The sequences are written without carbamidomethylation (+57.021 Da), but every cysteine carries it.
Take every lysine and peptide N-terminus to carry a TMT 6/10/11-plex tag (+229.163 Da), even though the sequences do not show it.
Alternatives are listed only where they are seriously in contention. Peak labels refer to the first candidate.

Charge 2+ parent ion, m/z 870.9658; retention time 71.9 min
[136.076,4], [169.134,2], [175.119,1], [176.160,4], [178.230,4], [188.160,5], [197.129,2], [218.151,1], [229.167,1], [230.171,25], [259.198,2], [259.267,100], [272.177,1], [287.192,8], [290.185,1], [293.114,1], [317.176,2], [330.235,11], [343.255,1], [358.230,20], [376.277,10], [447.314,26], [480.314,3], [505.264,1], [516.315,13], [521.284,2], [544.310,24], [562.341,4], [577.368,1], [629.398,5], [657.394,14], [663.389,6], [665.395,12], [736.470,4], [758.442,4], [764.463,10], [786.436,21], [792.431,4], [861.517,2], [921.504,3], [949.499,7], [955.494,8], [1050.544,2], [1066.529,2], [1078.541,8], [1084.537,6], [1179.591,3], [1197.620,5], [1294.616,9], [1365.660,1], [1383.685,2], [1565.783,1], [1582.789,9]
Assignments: 447.314 y2; 230.171 tag ion; 544.310 b3; 786.436 b5; 358.230 b2; 657.394 b4; 516.315 a3; 330.235 a2; 376.277 y1; 1294.616 b9; 955.494 y6; 287.192 b1; 1078.541 b7; 949.499 b6; 1084.537 y7; 663.389 y4; 629.398 a4; 1197.620 y8; 758.442 a5; 792.431 y5; 136.076 imm Y; 562.341 y3; 921.504 a6; 1179.591 b8; 259.198 a1; 1050.544 a7; 1066.529 y7-H2O; 293.114 internal EY; 1365.660 b10
Best hit: GAWLEYETDAK
Reliability: very high, 99%
Modified residues: only the fixed ones
Precursor mass error: +2.0 ppm
Matched intensity: 60%
Bond coverage: 10 of 10
Protein: DNA-directed RNA polymerase subunit beta (rpoB, P37870)
Location: 167-177
Precursor neutral mass: 1739.917 Da
Order taken from the database: none

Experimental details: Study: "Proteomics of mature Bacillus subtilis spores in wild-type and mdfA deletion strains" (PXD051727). Sample: Bacillus subtilis PY79. Experimental condition: strain: PY79; material: mature spores; extract: high pH reversed-phase peptide fraction; fraction: 3. The peptides result from digestion with trypsin. Instrument: Orbitrap Fusion.